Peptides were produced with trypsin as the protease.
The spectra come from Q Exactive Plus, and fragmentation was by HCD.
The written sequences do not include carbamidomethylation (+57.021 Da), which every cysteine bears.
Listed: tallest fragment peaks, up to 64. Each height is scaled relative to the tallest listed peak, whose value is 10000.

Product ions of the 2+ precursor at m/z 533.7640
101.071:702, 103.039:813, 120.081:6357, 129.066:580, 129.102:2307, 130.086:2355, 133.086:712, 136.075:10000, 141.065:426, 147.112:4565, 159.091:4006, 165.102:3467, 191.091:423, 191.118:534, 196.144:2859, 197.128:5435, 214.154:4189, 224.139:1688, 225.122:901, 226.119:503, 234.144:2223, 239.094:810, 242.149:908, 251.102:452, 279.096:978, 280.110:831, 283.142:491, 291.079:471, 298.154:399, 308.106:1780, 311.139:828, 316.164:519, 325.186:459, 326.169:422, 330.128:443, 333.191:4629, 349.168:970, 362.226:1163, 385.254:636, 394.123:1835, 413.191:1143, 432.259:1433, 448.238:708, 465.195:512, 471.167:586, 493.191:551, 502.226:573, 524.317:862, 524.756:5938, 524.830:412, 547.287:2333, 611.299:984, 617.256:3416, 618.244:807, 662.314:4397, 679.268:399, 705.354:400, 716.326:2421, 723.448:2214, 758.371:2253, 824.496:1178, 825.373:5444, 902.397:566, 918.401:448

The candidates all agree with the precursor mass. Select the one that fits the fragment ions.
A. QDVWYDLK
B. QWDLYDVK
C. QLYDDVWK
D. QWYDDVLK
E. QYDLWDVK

The answer is C.

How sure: very strong
Assigned peaks: imm Y = 136.075, precursor-18^2 = 524.756, y6 = 825.373, y2 = 333.191, y1 = 147.112, y5 = 662.314, a2 = 214.154, imm W = 159.091, b5-18 = 617.256, b6-18 = 716.326, y1-17 = 130.086, y4 = 547.287, y1-18 = 129.102, internal YDD = 394.123, b2-18 = 224.139, y3 = 432.259, y6^2 = 413.191, internal YD = 279.096, b2 = 242.149, b2-17 = 225.122, b5-17 = 618.244, a1 = 101.071, b4-18 = 502.226, b7-18 = 902.397, internal YDDV = 493.191, y2-17 = 316.164, internal YD-28 = 251.102, internal DDV = 330.128